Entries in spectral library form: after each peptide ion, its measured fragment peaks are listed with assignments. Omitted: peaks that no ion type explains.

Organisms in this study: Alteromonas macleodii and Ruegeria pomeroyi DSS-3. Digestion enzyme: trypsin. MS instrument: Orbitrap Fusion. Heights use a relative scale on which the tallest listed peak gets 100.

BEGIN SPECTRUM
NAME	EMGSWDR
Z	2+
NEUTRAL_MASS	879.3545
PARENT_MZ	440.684
158.092 : 13 (y1-NH3)
159.091 : 16 (W immonium)
175.119 : 100 (y1)
233.095 : 20 (a2)
243.080 : 17 (b2-H2O)
273.118 : 10 (y2-NH3)
290.145 : 33 (y2)
301.638 : 10 (y5-H2O++)
476.224 : 36 (y3)
563.255 : 15 (y4)
602.263 : 11 (y5-H2O)
603.252 : 5 (y5-NH3)
620.277 : 81 (y5)
END SPECTRUM
Match confidence: very high

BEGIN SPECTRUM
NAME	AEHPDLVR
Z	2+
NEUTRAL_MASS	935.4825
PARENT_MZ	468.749
158.093 : 6 (y1-NH3)
173.093 : 11 (a2)
175.120 : 37 (y1)
201.087 : 3 (b2)
213.088 : 7 (PD internal)
267.109 : 5 (EH internal)
300.180 : 4 (y5++)
320.136 : 17 (b3-H2O)
338.149 : 22 (b3)
359.705 : 6 (y6-H2O++)
368.710 : 31 (y6++)
387.272 : 19 (y3)
599.353 : 100 (y5)
736.412 : 6 (y6)
END SPECTRUM
Match confidence: very high

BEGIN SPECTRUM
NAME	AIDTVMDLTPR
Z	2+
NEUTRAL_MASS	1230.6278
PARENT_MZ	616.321
157.133 : 100 (a2)
158.092 : 2 (y1-NH3)
173.128 : 6 (TV-CO internal)
175.119 : 10 (y1)
185.128 : 40 (b2)
189.087 : 5 (DT-CO internal)
199.071 : 5 (DT-H2O internal)
201.123 : 5 (TV internal)
215.139 : 3 (LT internal)
217.081 : 18 (DT internal)
229.118 : 8 (ID internal)
247.074 : 3 (MD internal)
255.145 : 22 (y2-NH3)
272.171 : 25 (y2)
298.139 : 17 (DTV-H2O internal)
300.155 : 18 (b3)
312.155 : 6 (IDT-H2O internal)
316.149 : 7 (DTV internal)
330.164 : 4 (IDT internal)
346.142 : 3 (VMD internal)
355.206 : 2 (y3-H2O)
360.157 : 2 (MDL internal)
373.218 : 15 (y3)
383.191 : 23 (b4-H2O)
401.202 : 16 (b4)
447.188 : 2 (DTVM internal)
461.205 : 2 (MDLT internal)
468.293 : 6 (y4-H2O)
472.278 : 3 (a5)
482.261 : 7 (b5-H2O)
486.303 : 53 (y4)
500.273 : 2 (b5)
515.254 : 2 (y9-H2O++)
601.329 : 29 (y5)
714.359 : 2 (y6-H2O)
732.369 : 93 (y6)
831.437 : 30 (y7)
932.485 : 32 (y8)
1029.501 : 13 (y9-H2O)
1047.512 : 84 (y9)
END SPECTRUM
Match confidence: very high

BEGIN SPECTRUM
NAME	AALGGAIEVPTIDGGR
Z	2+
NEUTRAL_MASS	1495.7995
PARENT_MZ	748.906
157.133 : 4 (AL-CO internal)
158.092 : 3 (y1-NH3)
171.113 : 6 (LG internal)
175.119 : 8 (y1)
185.128 : 4 (AL internal)
186.087 : 7 (GGA internal)
199.108 : 3 (PT internal)
228.134 : 7 (LGG internal)
242.150 : 6 (ALG internal)
243.132 : 4 (IE internal)
256.165 : 6 (b3)
289.161 : 52 (y3)
299.171 : 17 (ALGG internal)
313.187 : 4 (b4)
342.213 : 9 (a5)
370.207 : 14 (b5)
404.187 : 7 (y4)
413.250 : 18 (a6)
423.234 : 5 (b6-H2O)
427.219 : 3 (EVPT internal)
441.245 : 27 (b6)
517.274 : 3 (y5)
554.333 : 5 (b7)
618.317 : 3 (y6)
669.356 : 4 (y14-NH3++)
683.375 : 5 (b8)
698.348 : 7 (y7-NH3)
715.372 : 100 (y7)
814.440 : 41 (y8)
925.470 : 9 (y9-H2O)
943.483 : 66 (y9)
1056.567 : 45 (y10)
1127.603 : 14 (y11)
1184.623 : 18 (y12)
1241.646 : 32 (y13)
END SPECTRUM
Match confidence: very high